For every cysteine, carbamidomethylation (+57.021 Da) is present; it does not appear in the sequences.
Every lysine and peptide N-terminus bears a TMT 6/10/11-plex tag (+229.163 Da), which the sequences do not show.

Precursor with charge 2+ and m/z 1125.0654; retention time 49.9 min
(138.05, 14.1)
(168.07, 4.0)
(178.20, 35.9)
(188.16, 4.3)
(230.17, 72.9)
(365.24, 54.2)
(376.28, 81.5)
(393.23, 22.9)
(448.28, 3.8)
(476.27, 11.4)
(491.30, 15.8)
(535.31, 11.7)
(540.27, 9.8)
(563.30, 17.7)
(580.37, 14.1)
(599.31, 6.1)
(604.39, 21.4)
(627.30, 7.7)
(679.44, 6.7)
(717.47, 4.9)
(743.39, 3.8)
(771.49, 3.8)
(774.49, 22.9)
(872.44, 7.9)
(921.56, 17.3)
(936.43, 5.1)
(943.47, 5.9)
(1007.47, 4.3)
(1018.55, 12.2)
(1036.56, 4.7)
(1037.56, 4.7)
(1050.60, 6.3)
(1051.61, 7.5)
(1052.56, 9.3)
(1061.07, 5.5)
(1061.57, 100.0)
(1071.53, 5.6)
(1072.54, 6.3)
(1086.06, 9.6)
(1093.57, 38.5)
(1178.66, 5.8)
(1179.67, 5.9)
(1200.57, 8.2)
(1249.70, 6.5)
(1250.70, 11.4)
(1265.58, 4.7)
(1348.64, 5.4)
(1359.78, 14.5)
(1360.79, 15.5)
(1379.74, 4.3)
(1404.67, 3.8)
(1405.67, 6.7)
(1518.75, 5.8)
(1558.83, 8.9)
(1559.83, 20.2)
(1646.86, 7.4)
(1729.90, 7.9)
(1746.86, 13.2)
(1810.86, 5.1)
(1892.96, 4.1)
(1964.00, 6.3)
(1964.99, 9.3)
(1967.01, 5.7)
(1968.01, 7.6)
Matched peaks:
230.17	tag ion
365.24	a1
376.28	y1
393.23	b1
476.27	b2-64
491.30	y2
540.27	b2
563.30	b3-64
599.31	a3
604.39	y3
627.30	b3
717.47	y4
774.49	y5
921.56	y6
936.43	b6-64
1007.47	b7-64
1050.60	y7
1051.61	y7 isotope
1178.66	y8
1179.67	y8 isotope
1249.70	y9
1558.83	y12-64
Match: YM[+15.9949]SPM[+15.9949]EAQEFGILDK
Est. probability: 99%
Not ruled out: n/a
Matched intensity: 47%
Cleavages seen: 12 of 14
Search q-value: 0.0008
Source protein: ATP-dependent Clp protease proteolytic subunit, mitochondrial (Clpp, O88696)
Measured neutral mass: 2248.116 Da

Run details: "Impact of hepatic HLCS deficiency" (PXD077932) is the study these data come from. Source organism: Mus musculus. Enzyme used for proteolysis: trypsin. Precursors were fragmented using HCD; instrument: Orbitrap Fusion Lumos.